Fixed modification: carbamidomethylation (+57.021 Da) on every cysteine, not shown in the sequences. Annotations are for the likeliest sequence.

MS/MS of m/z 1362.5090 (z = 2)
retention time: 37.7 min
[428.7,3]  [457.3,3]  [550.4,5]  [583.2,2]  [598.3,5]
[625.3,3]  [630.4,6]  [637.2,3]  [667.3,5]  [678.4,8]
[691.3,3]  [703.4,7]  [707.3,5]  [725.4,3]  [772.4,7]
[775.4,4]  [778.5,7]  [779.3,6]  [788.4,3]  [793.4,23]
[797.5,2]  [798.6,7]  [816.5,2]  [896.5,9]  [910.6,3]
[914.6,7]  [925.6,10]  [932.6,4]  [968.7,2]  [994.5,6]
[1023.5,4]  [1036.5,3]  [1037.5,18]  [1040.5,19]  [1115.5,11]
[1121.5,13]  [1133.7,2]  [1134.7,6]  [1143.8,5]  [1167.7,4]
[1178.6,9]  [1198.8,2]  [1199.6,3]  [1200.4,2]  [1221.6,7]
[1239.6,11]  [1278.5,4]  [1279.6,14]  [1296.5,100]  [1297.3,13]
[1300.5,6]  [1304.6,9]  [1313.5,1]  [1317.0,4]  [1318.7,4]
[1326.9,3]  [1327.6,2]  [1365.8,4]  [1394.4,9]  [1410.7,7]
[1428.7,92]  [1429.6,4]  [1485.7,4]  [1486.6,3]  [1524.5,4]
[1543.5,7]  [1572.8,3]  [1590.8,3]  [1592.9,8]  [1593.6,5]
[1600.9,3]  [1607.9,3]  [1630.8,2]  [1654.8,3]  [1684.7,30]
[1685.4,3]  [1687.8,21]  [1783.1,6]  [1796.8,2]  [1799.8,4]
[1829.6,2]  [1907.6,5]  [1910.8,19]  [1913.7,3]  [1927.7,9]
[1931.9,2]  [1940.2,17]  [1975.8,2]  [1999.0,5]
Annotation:
y11 1296.5
b12 1428.7
y14 1684.7
y6 793.4
b15 1687.8
b9 1040.5
y16-NH3 1910.8
y8 1037.5
y11-NH3 1279.6
y11 M+1 1297.3
y10 1239.6
b8 925.6
y16 1927.7
y5 678.4
y10-H2O 1221.6
b12-H2O 1410.7
y6-H2O 775.4
y11-H2O 1278.5
b9-NH3 1023.5
b13 1485.7
b12 M+1 1429.6
b14 1572.8
b17-H2O 1913.7
b13 M+1 1486.6
b5 625.3
b7 797.5
b17 1931.9
b11 1313.5
Proposed peptide: HLVCN[Deamidated]GDQDCLDGSDEDDCEDVR
Reliability: probable, 90%
Modifications: deamidation on N5 | Molecular formula: C103H158N32O49S3 | Theoretical neutral mass: 2723.0018 Da | Error: +0.6 ppm | Share of listed intensity explained: 59% | Cleavages seen: 11 of 22 | Species: Homo sapiens | Precursor neutral mass: 2723.003 Da

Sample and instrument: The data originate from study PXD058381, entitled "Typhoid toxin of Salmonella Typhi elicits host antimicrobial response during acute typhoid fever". Origin (species): Homo sapiens. Experimental condition: material: blood plasma, immunodepleted of 14 abundant proteins. Digestion of the proteins employed trypsin. The instrument in this experiment was LTQ Orbitrap Elite; ions were fragmented by CID. Fragment masses are of low resolution, good to about 0.5 m/z.